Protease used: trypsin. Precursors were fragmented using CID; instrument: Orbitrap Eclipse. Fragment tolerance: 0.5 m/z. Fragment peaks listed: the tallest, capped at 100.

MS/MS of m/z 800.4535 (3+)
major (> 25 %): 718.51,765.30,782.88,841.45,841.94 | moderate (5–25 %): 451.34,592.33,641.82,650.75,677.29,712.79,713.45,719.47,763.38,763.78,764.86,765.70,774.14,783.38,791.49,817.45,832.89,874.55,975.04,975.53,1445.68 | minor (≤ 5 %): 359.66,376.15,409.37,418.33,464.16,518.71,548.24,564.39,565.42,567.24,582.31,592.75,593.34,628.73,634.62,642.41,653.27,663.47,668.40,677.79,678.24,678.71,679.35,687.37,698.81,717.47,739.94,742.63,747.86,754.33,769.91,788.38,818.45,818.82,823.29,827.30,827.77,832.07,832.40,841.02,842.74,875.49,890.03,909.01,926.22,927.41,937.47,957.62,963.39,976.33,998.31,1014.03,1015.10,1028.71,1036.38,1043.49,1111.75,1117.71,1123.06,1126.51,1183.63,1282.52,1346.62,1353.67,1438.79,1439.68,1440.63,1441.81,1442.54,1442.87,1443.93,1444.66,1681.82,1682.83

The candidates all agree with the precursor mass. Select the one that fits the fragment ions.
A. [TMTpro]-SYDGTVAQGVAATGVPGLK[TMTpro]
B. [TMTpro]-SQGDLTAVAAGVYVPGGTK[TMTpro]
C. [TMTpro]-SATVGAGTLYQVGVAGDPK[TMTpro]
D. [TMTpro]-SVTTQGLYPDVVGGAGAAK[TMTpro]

A; [TMTpro]-SYDGTVAQGVAATGVPGLK[TMTpro]. Match counts for b and y ions: 16 for A, 3 for B, 6 for C and 5 for D.

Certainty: very strong, 99%
Labelled peaks:
| m/z | ion |
|---|---|
| 451.34 | y1 |
| 564.39 | y2 |
| 718.51 | y4 |
| 817.45 | y5 |
| 874.55 | y6 |
| 975.53 | y7 |
| 1126.51 | b8 |
| 592.33 | b9^2+ |
| 1282.52 | b10 |
| 641.82 | b10^2+ |
| 677.29 | b11^2+ |
| 712.79 | b12^2+ |
| 763.38 | b13^2+ |
| 1681.82 | b15 |
| 841.45 | b15^2+ |
| 890.03 | b16^2+ |
| 975.04 | b18^2+ |
| 668.40 | b11-18^2+ |
| 782.88 | b14-18^2+ |
| 832.40 | b15-18^2+ |
| 565.42 | y2 M+1 |
| 719.47 | y4 M+1 |
| 818.45 | y5 M+1 |
| 875.49 | y6 M+1 |
| 1682.83 | b15 M+1 |